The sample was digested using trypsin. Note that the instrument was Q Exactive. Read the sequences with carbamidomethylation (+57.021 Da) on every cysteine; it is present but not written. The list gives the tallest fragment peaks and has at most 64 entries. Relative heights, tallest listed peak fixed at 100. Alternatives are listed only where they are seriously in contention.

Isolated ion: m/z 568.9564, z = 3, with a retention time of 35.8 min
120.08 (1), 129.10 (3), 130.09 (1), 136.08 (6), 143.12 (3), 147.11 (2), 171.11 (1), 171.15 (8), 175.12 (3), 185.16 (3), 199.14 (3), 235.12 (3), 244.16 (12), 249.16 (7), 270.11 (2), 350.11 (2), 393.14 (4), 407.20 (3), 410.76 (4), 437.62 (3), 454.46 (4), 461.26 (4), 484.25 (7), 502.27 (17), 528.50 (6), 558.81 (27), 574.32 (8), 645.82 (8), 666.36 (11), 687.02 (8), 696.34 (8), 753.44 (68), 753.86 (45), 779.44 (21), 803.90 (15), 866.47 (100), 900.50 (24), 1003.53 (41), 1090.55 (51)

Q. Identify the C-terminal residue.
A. R = arginine.

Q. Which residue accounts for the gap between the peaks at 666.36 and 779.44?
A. It works out to 113.08, which fits leucine or isoleucine (L/I) (residue mass 113.08).

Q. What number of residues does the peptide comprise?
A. Peptide length = 15 residues.

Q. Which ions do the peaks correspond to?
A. {"175.12": "y1", "666.36": "y5", "779.44": "y6", "866.47": "y7", "1003.53": "y8", "502.27": "y8^2", "1090.55": "y9", "645.82": "y11^2", "696.34": "y12^2", "753.86": "y13^2", "199.14": "b2", "171.15": "a2", "136.08": "immonium Y"}

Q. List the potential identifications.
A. VVDTAESHSLNLTYR
Reliability: high, 99%

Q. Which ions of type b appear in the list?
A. b2.